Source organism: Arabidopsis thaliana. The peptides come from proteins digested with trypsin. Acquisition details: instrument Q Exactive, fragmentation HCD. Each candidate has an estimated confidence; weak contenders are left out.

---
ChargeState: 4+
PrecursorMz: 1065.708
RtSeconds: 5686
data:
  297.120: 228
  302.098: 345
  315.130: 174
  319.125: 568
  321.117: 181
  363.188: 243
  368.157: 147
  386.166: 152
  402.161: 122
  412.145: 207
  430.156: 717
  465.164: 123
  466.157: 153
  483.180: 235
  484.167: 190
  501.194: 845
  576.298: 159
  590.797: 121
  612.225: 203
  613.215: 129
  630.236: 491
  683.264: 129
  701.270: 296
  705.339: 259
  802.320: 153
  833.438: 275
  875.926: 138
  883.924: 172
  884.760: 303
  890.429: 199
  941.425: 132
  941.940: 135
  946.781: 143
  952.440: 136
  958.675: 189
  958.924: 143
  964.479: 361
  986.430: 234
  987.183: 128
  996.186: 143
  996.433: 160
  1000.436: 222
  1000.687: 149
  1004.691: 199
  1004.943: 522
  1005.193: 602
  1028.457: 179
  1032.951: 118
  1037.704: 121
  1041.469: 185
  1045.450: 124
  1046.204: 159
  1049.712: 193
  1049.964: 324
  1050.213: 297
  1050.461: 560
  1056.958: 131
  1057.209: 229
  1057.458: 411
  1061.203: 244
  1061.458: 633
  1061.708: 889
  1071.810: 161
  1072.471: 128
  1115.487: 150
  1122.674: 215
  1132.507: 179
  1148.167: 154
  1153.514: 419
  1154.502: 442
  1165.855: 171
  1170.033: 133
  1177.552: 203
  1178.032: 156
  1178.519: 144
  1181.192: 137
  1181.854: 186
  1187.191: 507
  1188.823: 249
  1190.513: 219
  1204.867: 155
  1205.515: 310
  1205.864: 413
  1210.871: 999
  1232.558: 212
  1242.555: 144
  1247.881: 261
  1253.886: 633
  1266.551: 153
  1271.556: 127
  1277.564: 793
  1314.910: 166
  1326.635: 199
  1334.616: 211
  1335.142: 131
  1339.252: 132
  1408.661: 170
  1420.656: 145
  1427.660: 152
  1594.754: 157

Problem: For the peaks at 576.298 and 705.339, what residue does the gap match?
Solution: The difference is 129.041, which corresponds to glutamate (E), residue mass 129.043.

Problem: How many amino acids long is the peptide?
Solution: The peptide is 39 residues long.

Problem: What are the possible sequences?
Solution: {"DEGQAEATNM(+15.99)DEDADGKKEQTDDGVSVEDTVMKENVESK": "99%"}

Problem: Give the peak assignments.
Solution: 1210.871 (y33^3), 1061.708 (precursor-17^4+i), 501.194 (b5), 1277.564 (y35^3), 430.156 (b4), 1253.886 (y34^3), 1061.458 (precursor-17^4), 1005.193 (y37^4+2i), 1050.461 (precursor-64^4+3i), 1004.943 (y37^4+i), 1187.191 (y32^3), 630.236 (b6), 1153.514 (y31^3), 964.479 (y8), 302.098 (b3), 1049.964 (precursor-64^4+i), 884.760 (y24^3), 1050.213 (precursor-64^4+2i), 701.270 (b7), 833.438 (y7), 705.339 (y6), 1061.203 (precursor-18^4), 363.188 (y3), 483.180 (b5-18), 297.120 (EGQ-18 internal), 412.145 (b4-18), 612.225 (b6-18), 1004.691 (y37^4), 1326.635 (y24^2), 1049.712 (precursor-64^4), 484.167 (b5-17), 1041.469 (y19^2), 315.130 (EGQ internal), 1408.661 (y12), 576.298 (y5), 1594.754 (y14), 802.320 (b8), 386.166 (EGQA internal), 1115.487 (y30^3), 946.781 (y26^3), 875.926 (y16^2), 1170.033 (y21^2), 1339.252 (y37^3), 613.215 (b6-17), 683.264 (b7-18), 402.161 (a4)